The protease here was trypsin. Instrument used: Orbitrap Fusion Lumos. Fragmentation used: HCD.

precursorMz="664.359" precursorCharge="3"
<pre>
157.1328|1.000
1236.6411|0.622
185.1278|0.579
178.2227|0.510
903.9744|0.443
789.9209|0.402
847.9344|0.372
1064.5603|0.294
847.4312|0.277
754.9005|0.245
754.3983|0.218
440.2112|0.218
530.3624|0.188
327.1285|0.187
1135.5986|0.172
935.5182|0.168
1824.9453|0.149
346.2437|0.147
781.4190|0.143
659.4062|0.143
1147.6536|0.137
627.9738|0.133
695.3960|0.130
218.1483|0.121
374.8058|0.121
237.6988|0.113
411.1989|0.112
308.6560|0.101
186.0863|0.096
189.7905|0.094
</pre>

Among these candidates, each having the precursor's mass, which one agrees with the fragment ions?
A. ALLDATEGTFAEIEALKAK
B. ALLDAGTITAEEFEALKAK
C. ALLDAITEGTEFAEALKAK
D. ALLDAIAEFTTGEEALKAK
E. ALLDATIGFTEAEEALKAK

Option B. Per candidate, the matched b and y ions number 9 for A, 13 for B, 9 for C, 9 for D and 10 for E.

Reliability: 0.99
Identified fragments:
y2 +AK	218.1483
y3 +K	346.2437
y5 +AL	530.3624
y6 +E	659.4062
y8 +EF	935.5182
y9 +E	1064.5603
y10 +A	1135.5986
y11 +T	1236.6411
y14++ +GTI	754.3983
y15++ +A	789.9209
y16++ +D	847.4312
y17++ +L	903.9744
b2 +AL	185.1278
a2	157.1328
y14++ isotope	754.9005
y16++ isotope	847.9344